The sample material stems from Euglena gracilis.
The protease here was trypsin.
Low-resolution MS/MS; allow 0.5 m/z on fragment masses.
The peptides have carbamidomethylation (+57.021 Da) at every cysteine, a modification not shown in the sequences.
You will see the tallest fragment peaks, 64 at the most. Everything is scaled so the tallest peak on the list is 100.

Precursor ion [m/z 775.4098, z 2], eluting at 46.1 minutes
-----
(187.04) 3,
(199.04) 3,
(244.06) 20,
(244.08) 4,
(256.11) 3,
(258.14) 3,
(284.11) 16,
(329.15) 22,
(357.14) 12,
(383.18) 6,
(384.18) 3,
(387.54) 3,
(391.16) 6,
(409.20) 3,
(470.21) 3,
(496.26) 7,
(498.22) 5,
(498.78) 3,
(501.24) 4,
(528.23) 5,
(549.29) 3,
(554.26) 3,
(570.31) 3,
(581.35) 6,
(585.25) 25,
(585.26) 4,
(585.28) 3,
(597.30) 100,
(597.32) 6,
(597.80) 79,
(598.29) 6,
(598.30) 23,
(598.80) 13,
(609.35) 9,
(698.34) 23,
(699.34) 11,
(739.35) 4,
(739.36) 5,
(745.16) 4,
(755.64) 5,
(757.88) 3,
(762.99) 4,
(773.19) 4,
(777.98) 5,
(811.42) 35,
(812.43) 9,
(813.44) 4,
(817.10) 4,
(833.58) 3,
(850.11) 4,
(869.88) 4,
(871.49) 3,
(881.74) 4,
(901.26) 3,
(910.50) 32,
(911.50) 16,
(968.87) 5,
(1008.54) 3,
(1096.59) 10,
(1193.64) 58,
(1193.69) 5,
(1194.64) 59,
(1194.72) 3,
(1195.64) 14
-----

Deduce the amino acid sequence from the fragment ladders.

Precursor m/z 775.4098, charge 2+, neutral mass 1548.805 Da.

The y ions, taken from the C-terminus, build up from water plus a proton (19.018):
y(n) 391.16: +372.14 = perhaps W + W
y(n) 528.23: +137.07 = H
y(n) 585.25: +57.02 = G
y(n) 698.34: +113.09 = L/I
y(n) 811.42: +113.08 = L/I
y(n) 910.50: +99.08 = V
y(n) 1096.59: +186.09 = W
y(n) 1193.64: +97.05 = P
Intact peptide (MH+) less the final y ion: 356.17 = an unresolved gap

b ions in order from the N-terminus, measured from a proton (1.007):
b(n) 187.04: +186.03 = a gap that fits W, or A + D, or E + G, or S + V (order open)
b(n) 244.06: +57.02 = G
b(n) 357.14: +113.08 = L/I
b(n) 739.36: +382.22 = an unresolved gap

That gives <gap 186.03>GLPWVLLGH<gap 372.14>; these steps do not settle the rest. L stands for leucine or isoleucine, which have the same mass.

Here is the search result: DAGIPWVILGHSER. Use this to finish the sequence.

- DA: calculated 186.064, observed 186.03
- SER: calculated 372.176, observed 372.14
Peptide mass: 1548.805 Da (calculated).

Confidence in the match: confident, 99%
Explained peaks: 597.30 -> y10++; 1193.64 -> y10; 811.42 -> y7; 910.50 -> y8; 585.25 -> y5; 698.34 -> y6; 329.15 -> a4; 244.06 -> b3; 911.50 -> y8 isotope; 357.14 -> b4; 699.34 -> y6 isotope; 1096.59 -> y9; 812.43 -> y7 isotope; 391.16 -> y3; 739.36 -> b7; 528.23 -> y4; 187.04 -> b2